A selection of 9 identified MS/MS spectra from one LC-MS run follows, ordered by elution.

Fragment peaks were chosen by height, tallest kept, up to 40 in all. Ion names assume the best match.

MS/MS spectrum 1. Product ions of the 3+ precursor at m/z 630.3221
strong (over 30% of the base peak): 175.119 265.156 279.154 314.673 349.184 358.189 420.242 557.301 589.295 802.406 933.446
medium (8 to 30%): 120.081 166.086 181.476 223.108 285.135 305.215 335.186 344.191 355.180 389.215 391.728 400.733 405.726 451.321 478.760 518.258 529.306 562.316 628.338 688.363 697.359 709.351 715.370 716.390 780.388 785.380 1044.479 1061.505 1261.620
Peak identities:
y1+: 175.12
y3+: 389.22
y4+: 518.26
y5+: 589.30
y6+: 688.36
y7+: 802.41
y8+: 933.45
y9+: 1061.51
y11+: 1261.62
b1+: 420.24
b2+: 557.30
b2++: 279.15
b3+: 628.34
b3++: 314.67
b4+: 715.37
b4++: 358.19
b6++: 478.76
y7-NH3+: 785.38
y9-NH3+: 1044.48
b4-H2O+: 697.36
b4-H2O++: 349.18
b5-H2O++: 405.73
a2+: 529.31
whole tag: 305.22
Likeliest peptide: [TMTpro]-DHASIQMNVAEVDR - 0.99
Mods: a TMTpro tag on the N-terminus; Cleavages seen: 12 of 13; Precursor neutral mass: 1887.944 Da

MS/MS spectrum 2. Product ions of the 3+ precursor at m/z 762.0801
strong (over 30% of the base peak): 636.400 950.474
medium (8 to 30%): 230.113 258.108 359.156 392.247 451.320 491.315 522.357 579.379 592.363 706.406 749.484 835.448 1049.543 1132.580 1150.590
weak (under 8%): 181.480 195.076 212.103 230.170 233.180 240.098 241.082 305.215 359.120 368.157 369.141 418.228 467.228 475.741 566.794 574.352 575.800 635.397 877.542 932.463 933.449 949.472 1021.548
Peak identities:
y1+: 451.32
y2+: 522.36
y3+: 579.38
y4+: 636.40
y5+: 749.48
y6+: 877.54
b1+: 392.25
b2+: 491.32
b3+: 592.36
b4+: 706.41
b5+: 835.45
b6+: 950.47
b7+: 1049.54
b8+: 1150.59
b3-H2O+: 574.35
b6-H2O+: 932.46
b6-NH3+: 933.45
b8-H2O+: 1132.58
a7+: 1021.55
int TQ-H2O: 212.10
int TQ: 230.11
int QE-H2O: 240.10
int QE: 258.11
int NED: 359.12
int TQE: 359.16
whole tag: 305.22
Likeliest peptide: [TMTpro]-SVTNEDVTQEQLGGAK[TMTpro] - 0.99
Mods: a TMTpro tag on the N-terminus and a TMTpro tag on K16; Cleavages seen: 14 of 15; Precursor neutral mass: 2283.218 Da

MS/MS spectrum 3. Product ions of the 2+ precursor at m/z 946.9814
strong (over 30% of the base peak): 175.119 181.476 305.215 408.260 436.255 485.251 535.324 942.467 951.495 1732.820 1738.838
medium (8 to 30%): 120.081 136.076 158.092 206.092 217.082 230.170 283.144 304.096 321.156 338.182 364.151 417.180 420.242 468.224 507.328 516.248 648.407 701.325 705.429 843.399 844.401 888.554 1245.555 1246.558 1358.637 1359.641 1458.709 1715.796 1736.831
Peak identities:
y1+: 175.12
y2+: 338.18
y3+: 485.25
y5+: 701.33
y7+: 843.40
y8+: 942.47
y11+: 1245.56
y12+: 1358.64
b1+: 436.26
b2+: 535.32
b3+: 648.41
b4+: 705.43
b6+: 951.50
y1-NH3+: 158.09
y2-NH3+: 321.16
y3-NH3+: 468.22
a1+: 408.26
a2+: 507.33
int SE: 217.08
int GMD: 304.10
int SEF: 364.15
int IGMD: 417.18
Imm-F: 120.08
Imm-Y: 136.08
whole tag: 305.22
y7+ isotope: 844.40
y11+ isotope: 1246.56
Likeliest peptide: [TMTpro]-MVIGMDVAASEFYR - 0.99
Mods: a TMTpro tag on the N-terminus; Cleavages seen: 10 of 13; Precursor neutral mass: 1891.948 Da

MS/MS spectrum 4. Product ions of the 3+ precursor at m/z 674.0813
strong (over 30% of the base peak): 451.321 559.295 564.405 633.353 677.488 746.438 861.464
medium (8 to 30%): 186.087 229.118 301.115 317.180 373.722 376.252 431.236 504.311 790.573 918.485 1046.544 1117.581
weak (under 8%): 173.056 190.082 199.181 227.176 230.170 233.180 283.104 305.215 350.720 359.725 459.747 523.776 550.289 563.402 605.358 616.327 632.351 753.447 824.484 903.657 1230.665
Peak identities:
y1+: 451.32
y2+: 564.41
y3+: 677.49
y4+: 790.57
y5+: 903.66
b1+: 376.25
b2+: 504.31
b3+: 633.35
b4+: 746.44
b5+: 861.46
b6+: 918.49
b7+: 1046.54
b8+: 1117.58
b9+: 1230.67
b3-NH3+: 616.33
a3+: 605.36
int DG: 173.06
int GQ: 186.09
int LL-CO: 199.18
int LL: 227.18
int ID: 229.12
int DGQ: 301.12
whole tag: 305.22
Likeliest peptide: [TMTpro]-AQEIDGQALLLLK[TMTpro] - 0.99
Mods: a TMTpro tag on the N-terminus and a TMTpro tag on K13; Cleavages seen: 12 of 12; Precursor neutral mass: 2019.222 Da

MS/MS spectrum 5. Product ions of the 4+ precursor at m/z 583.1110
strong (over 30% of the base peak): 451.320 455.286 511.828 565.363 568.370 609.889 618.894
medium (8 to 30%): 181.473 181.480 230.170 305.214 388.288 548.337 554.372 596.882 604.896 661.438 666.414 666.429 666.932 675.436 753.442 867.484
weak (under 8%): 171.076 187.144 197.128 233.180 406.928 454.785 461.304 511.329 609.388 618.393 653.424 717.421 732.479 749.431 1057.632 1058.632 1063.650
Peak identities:
y1+: 451.32
y2+: 565.36
y3+: 666.41
y4+: 753.44
y5+: 867.48
b3++: 455.29
b4++: 511.83
b5++: 568.37
b6++: 618.89
b7++: 675.44
y2-NH3+: 548.34
b6-H2O++: 609.89
b7-H2O++: 666.43
whole tag: 305.21
b7-H2O++ isotope: 666.93
Likeliest peptide: [TMTpro]-K[TMTpro]GDILTLLNSTNK[TMTpro] - 0.99
Mods: a TMTpro tag on the N-terminus, a TMTpro tag on K1 and a TMTpro tag on K13; Cleavages seen: 10 of 12; Precursor neutral mass: 2328.415 Da

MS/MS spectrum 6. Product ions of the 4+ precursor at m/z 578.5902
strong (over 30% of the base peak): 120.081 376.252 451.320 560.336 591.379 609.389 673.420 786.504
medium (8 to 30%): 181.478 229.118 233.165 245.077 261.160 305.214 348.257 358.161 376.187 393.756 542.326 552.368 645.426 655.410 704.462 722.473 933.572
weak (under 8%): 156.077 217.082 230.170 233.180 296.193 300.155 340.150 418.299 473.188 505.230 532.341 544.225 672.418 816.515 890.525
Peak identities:
y1+: 451.32
y2+: 552.37
y3+: 609.39
y4+: 722.47
b1+: 376.25
b3+: 560.34
b4+: 673.42
b5+: 786.50
b6+: 933.57
y3-H2O+: 591.38
y3-H2O++: 296.19
y4-H2O+: 704.46
y6-H2O+: 890.53
b3-H2O+: 542.33
b4-H2O+: 655.41
a1+: 348.26
a3+: 532.34
a4+: 645.43
int DE-CO: 217.08
int ID: 229.12
int IF-CO: 233.17
int DE: 245.08
int IF: 261.16
int LDA: 300.16
int IDE-H2O: 340.15
int IDE: 358.16
int FID: 376.19
int DELD: 473.19
int FIDE: 505.23
Imm-F: 120.08
whole tag: 305.21
Likeliest peptide: [TMTpro]-APSIIFIDELDAIGTK[TMTpro] - 0.99
Mods: a TMTpro tag on the N-terminus and a TMTpro tag on K16; Cleavages seen: 9 of 15; Precursor neutral mass: 2310.332 Da

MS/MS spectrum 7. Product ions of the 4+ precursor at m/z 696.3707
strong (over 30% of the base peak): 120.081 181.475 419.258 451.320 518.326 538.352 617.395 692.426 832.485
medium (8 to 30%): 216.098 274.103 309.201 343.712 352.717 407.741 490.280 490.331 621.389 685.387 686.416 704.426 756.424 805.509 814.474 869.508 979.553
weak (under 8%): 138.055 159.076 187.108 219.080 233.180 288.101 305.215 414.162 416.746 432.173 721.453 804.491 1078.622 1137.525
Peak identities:
y1+: 451.32
y2+: 538.35
y3+: 685.39
y4+: 756.42
y5+: 869.51
b1+: 419.26
b2+: 518.33
b3+: 617.40
b4+: 704.43
b5+: 832.49
b6+: 979.55
b7+: 1078.62
y3-CH4SO+: 621.39
y4-CH4SO+: 692.43
y5-CH4SO+: 805.51
b4-H2O+: 686.42
b5-H2O+: 814.47
a2+: 490.33
a5+: 804.49
int SA: 159.08
int VS: 187.11
int SQ: 216.10
int SM: 219.08
int SAD: 274.10
Imm-F: 120.08
whole tag: 305.22
Likeliest peptide: [TMTpro]-NVVSQFVSSMSASADVLAM[Oxidation]SK[TMTpro] - 0.99
Mods: a TMTpro tag on the N-terminus, oxidation on M19 and a TMTpro tag on K21; Cleavages seen: 12 of 20; Precursor neutral mass: 2781.454 Da

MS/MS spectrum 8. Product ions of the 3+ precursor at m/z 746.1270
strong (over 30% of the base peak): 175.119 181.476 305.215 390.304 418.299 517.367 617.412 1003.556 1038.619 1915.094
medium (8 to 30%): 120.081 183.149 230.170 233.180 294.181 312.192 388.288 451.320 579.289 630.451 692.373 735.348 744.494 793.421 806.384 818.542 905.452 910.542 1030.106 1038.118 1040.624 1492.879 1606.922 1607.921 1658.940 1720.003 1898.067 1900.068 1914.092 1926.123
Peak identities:
y1+: 175.12
y4+: 579.29
y5+: 692.37
y6+: 793.42
y8+: 1003.56
y10+: 1492.88
y11+: 1606.92
y12+: 1720.00
b1+: 418.30
b2+: 517.37
b3+: 630.45
b4+: 744.49
b6++: 617.41
a1+: 390.30
int PIT-H2O: 294.18
int PIT: 312.19
Imm-F: 120.08
whole tag: 305.22
y11+ isotope: 1607.92
Likeliest peptide: [TMTpro]-LVINGK[TMTpro]PITIFQER - 0.99
Mods: a TMTpro tag on the N-terminus and a TMTpro tag on K6; Cleavages seen: 9 of 13; Precursor neutral mass: 2235.359 Da

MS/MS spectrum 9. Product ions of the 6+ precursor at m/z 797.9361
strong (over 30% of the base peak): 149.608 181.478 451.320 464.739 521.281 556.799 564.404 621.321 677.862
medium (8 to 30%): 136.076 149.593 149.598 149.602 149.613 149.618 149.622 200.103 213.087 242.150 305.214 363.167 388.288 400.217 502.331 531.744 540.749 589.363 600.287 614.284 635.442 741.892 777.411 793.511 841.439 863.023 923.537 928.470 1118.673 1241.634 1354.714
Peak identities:
y1+: 451.32
y2+: 564.40
y3+: 635.44
y5+: 793.51
y8+: 1118.67
y11++: 863.02
b4++: 400.22
b5+: 928.47
b5++: 464.74
b6++: 521.28
b7++: 556.80
b8+: 1241.63
b8++: 621.32
b9+: 1354.71
b9++: 677.86
b10++: 741.89
b11++: 777.41
b12++: 841.44
int QA: 200.10
int PD: 213.09
int LQ: 242.15
int QYA: 363.17
Imm-Y: 136.08
whole tag: 305.21
Likeliest peptide: [TMTpro]-VHEEEIAELQAQIQYAQISVEMDVSSK[TMTpro]PDLSAALK[TMTpro] - 0.90
Mods: a TMTpro tag on the N-terminus, a TMTpro tag on K27 and a TMTpro tag on K35; Cleavages seen: 15 of 34; Precursor neutral mass: 4781.573 Da

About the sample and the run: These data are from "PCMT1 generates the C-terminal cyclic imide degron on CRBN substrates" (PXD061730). Organisms in this study: Homo sapiens and Mus musculus. Sample conditions: run type: fraction series; material: hippocampus; tmt channels: wild type and Crbn knockout mice (4 each); fraction: 14. Proteolytic enzyme: trypsin. Instrument: Orbitrap Eclipse (fragmentation by HCD).